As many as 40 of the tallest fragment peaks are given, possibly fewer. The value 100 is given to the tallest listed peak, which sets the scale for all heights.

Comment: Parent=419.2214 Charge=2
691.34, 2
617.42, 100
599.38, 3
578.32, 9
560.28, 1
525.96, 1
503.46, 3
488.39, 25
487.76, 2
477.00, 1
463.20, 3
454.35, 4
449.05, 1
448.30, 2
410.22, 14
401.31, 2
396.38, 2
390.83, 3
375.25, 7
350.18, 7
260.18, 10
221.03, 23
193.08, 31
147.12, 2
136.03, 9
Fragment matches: 147.12 = y1 +K, 260.18 = y2 +I, 375.25 = y3 +D, 488.39 = y4 +L, 617.42 = y5 +E, 390.83 = y6++ +Y, 221.03 = b2 +GY, 350.18 = b3 +E, 463.20 = b4 +L, 578.32 = b5 +D, 691.34 = b6 +I, 599.38 = y5-H2O, 560.28 = b5-H2O, 193.08 = a2, 410.22 = precursor-H2O++, 136.03 = immonium Y
Call: GYELDIK, 99%
Formula: C38H60N8O13; Backbone bonds with an ion: 6 of 6; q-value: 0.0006; Protein: Lipoprotein (NWMN_0782, A0A0H3K6X5); Residues: 57-63; Measured neutral mass: 836.428 Da; Residues whose order the peaks leave open: none

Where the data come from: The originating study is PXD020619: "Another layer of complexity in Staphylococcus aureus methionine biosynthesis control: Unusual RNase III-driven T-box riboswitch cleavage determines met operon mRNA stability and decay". The sample was taken from Staphylococcus aureus subsp. aureus str. Newman. Peptides were generated by digestion with trypsin. MS2 fragmentation method: CID. Fragment m/z values are accurate only to about 0.5.